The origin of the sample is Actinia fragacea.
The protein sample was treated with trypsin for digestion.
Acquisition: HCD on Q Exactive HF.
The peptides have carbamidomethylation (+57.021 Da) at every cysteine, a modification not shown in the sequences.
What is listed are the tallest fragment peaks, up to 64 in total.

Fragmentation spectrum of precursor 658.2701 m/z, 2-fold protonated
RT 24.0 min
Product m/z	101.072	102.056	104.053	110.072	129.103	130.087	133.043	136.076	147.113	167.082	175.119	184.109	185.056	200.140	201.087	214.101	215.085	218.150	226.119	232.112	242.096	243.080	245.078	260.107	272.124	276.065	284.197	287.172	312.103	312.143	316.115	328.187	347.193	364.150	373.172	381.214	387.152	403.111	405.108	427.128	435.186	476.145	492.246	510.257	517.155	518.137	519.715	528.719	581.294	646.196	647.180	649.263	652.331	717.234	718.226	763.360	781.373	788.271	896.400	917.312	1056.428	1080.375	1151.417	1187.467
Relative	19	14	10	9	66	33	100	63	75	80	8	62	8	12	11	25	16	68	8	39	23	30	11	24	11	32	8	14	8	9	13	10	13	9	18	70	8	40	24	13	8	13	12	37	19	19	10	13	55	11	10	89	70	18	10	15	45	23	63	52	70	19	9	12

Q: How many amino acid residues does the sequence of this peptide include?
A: The peptide has 11 residues.

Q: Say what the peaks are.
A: 147.113 y1 | 218.150 y2 | 381.214 y3 | 510.257 y4 | 581.294 y5 | 652.331 y6 | 781.373 y7 | 896.400 y8 | 1056.428 y9 | 528.719 y9(2+) | 1187.467 y10 | 260.107 b2 | 129.103 y1-H2O | 130.087 y1-NH3 | 200.140 y2-H2O | 492.246 y4-H2O | 763.360 y7-H2O | 519.715 y9-H2O(2+) | 242.096 b2-H2O | 243.080 b2-NH3 | 403.111 b3-NH3 | 517.155 b4-H2O | 518.137 b4-NH3 | 646.196 b5-H2O | 647.180 b5-NH3 | 717.234 b6-H2O | 788.271 b7-H2O | 917.312 b8-H2O | 1080.375 b9-H2O | 1151.417 b10-H2O | 101.072 a1 | 232.112 a2 | 649.263 precursor-H2O(2+) | 201.087 int(EA) | 245.078 int(DE) | 272.124 int(EAA) | 276.065 int(CD) | 316.115 int(DEA) | 364.150 int(AEY) | 387.152 int(DEAA) | 405.108 int(CDE) | 435.186 int(AAEY) | 476.145 int(CDEA) | 102.056 E immonium | 104.053 M immonium | 133.043 C(cam) immonium | 136.076 Y immonium

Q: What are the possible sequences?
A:
- QMCDEAAEYAK (0.99)

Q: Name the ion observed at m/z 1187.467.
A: Assignment for m/z 1187.467: y10, i.e. the last 10 residues (MCDEAAEYAK), charge 1+.